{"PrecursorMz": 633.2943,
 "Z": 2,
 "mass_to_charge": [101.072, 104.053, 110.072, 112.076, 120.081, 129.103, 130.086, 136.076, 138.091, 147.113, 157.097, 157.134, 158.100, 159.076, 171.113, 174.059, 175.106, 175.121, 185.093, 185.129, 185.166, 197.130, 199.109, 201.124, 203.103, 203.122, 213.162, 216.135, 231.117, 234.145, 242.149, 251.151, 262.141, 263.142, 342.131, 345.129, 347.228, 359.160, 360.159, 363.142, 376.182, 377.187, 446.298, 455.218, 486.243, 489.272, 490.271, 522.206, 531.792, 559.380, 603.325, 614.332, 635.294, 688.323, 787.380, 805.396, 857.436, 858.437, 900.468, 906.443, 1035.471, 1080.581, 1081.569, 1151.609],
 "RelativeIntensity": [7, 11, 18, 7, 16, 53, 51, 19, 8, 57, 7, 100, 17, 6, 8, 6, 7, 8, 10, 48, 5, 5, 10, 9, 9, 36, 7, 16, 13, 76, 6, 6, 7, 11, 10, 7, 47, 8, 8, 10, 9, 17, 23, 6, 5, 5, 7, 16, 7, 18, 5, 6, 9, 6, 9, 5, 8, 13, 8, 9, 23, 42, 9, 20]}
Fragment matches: 175.121 -> y1 | 603.325 -> y4 | 805.396 -> y6 | 906.443 -> y7 | 1035.471 -> y8 | 231.117 -> b2 | 360.159 -> b3 | 787.380 -> y6-H2O | 203.122 -> a2 | 104.053 -> immonium M
Proposed sequence: MVETSDEWIR (0.90)
Elemental formula: C54H84N14O19S | Theoretical neutral mass: 1264.5758 Da | Error: -1.4 ppm | Share of listed intensity explained: 12% | From protein: Beta-ketoacyl-[acyl-carrier-protein] synthase III 1 (fabHA, O34746) | Location: 25-34 | Species: Bacillus subtilis | Measured neutral mass: 1264.574 Da

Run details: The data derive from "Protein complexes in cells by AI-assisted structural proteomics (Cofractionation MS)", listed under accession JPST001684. Material from Bacillus subtilis subsp. subtilis str. 168 was analysed. Experimental condition: strain: 168. Protein cleavage by trypsin. Recorded on Q Exactive.